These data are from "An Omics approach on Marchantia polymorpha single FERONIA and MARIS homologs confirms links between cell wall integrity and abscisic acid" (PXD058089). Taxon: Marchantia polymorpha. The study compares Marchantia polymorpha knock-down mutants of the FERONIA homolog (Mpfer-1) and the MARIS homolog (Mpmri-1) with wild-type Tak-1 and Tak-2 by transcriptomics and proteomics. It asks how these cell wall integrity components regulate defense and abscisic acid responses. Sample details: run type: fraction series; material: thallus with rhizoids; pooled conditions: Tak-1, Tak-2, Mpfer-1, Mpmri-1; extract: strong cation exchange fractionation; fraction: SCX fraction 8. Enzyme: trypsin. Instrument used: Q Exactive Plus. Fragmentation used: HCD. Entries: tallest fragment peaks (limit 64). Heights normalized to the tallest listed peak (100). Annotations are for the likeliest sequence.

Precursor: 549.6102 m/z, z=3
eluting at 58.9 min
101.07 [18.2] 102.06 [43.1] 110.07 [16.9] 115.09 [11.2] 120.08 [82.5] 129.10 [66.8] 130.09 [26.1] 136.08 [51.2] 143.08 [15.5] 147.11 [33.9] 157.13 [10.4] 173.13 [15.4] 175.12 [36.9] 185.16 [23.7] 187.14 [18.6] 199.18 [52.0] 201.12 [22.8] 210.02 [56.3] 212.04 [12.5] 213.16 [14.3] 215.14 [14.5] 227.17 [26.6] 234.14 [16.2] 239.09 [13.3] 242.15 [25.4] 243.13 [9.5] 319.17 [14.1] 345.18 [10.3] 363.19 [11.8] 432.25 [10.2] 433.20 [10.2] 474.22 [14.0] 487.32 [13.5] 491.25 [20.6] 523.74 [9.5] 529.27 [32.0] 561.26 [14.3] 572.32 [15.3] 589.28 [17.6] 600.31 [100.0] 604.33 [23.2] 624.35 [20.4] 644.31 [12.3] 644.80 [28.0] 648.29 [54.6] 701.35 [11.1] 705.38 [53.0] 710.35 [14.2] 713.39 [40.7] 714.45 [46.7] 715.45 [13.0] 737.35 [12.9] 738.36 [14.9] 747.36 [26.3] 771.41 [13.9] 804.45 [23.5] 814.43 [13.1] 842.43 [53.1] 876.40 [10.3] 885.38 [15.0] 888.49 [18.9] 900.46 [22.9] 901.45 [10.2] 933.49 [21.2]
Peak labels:
101.07,imm. Q
102.06,imm. E
120.08,imm. F
175.12,y1
433.20,y3
561.26,y4
624.35,b6
648.29,y5
747.36,y6
771.41,b7
876.40,y7
900.46,b8
Proposed sequence: KPPPGFFEVSQEER
Probability correct: 0.99
Formula: C75H111N19O23
Error: -0.8 ppm
Cleavages seen: 7 of 13
Likely interfering peptide: RETAAALEVTLQESK, 3+, precursor 549.30. Ions: y1 147.11, y2 234.14, y3 363.19, y4 491.25, b5 529.27, b6 600.31, y5 604.33, y6 705.38, b7 713.39, y7 804.45, b8 842.43